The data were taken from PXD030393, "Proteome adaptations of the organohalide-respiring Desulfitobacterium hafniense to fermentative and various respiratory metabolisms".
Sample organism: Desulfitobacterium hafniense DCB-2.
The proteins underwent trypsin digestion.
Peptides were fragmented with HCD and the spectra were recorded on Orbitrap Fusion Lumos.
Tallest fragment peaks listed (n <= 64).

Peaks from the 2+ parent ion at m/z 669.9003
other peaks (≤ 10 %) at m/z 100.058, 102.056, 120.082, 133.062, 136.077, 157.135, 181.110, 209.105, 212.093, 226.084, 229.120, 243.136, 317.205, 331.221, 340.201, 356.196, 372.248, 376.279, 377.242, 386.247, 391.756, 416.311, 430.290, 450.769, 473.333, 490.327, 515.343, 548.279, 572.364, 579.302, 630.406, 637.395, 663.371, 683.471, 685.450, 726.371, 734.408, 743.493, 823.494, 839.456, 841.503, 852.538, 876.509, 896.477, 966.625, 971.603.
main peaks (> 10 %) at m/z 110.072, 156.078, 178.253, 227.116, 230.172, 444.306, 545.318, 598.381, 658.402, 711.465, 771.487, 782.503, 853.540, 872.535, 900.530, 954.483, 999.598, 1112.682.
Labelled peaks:
  156.08 y1 +H
  227.12 y2 +A
  340.20 y3 +L
  317.21 b1 +(tmt)-S
  430.29 b2 +L
  545.32 b3 +D
  658.40 b4 +I
  771.49 b5 +L
  900.53 b6 +E
  999.60 b7 +V
  1112.68 b8 +L
  209.11 y2-H2O
  630.41 a4
  743.49 a5
  872.54 a6
  971.60 a7
  229.12 int(LD)
  243.14 int(LE)
  102.06 immonium E
  110.07 immonium H
  230.17 whole tag
Suggested sequence: (tmt)-SLDILEVLAH
Probability: 99%
Formula: C58[13C]4H104N13[15N]O18
Theoretical neutral mass: 1337.7758 Da
Precursor error: +7.7 ppm
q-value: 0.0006
Source protein: Glycerol operon regulatory protein (Dhaf_4386, B8FVI9)
Organism: Desulfitobacterium hafniense
Neutral mass: 1337.786 Da
Order not shown by the fragments: none